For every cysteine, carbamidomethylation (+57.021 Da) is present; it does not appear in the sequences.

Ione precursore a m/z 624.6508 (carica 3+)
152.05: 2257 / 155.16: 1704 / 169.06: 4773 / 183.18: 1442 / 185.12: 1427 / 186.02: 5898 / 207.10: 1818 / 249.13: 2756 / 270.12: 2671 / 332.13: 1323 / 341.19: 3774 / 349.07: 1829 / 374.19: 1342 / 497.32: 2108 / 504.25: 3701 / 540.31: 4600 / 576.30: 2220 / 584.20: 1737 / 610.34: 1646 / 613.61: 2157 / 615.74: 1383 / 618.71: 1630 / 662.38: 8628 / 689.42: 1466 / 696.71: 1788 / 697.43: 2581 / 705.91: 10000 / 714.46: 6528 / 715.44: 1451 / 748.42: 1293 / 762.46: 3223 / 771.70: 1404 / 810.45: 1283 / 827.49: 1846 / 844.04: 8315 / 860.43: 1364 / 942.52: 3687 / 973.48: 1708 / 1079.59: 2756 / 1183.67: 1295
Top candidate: GQYISPFHDIPIYADK[+8.0142]
Confidence: 99%
Modified residues: a heavy SILAC label on K16 | Monoisotopic mass: 1870.9345 Da | Matched intensity: 69% | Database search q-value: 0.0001 | Precursor neutral mass: 1870.931 Da | Order not fixed by the main ion series: G1-Q2, P6-F7, P11-I12
Fragment matches:
| m/z | ion |
|---|---|
| 155.16 | y1+ |
| 169.06 | b2-NH3+ |
| 186.02 | b2+ |
| 270.12 | y2+ |
| 332.13 | b3-NH3+ |
| 341.19 | y3+ |
| 349.07 | b3+ |
| 504.25 | y4+ |
| 540.31 | y9++ |
| 618.71 | precursor-H2O+++ |
| 662.38 | y11++ |
| 705.91 | y12++ |
| 714.46 | y6+ |
| 715.44 | y6+ isotope |
| 762.46 | y13++ |
| 810.45 | y7-NH3+ |
| 827.49 | y7+ |
| 844.04 | y14++ |
| 942.52 | y8+ |
| 1079.59 | y9+ |

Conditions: The biological source of the sample is Homo sapiens. Sample conditions: strain: HEK293 Flp-In T-REx; material: whole cell lysate; medium: SILAC DMEM high glucose with 10% dialyzed FBS; time: 72 h after siRNA transfection; silac mix: TRABD siRNA versus non-targeting siRNA. The digest was prepared with trypsin. The spectra come from Orbitrap Ascend, and fragmentation was by HCD. Low-resolution MS/MS; allow 0.5 m/z on fragment masses.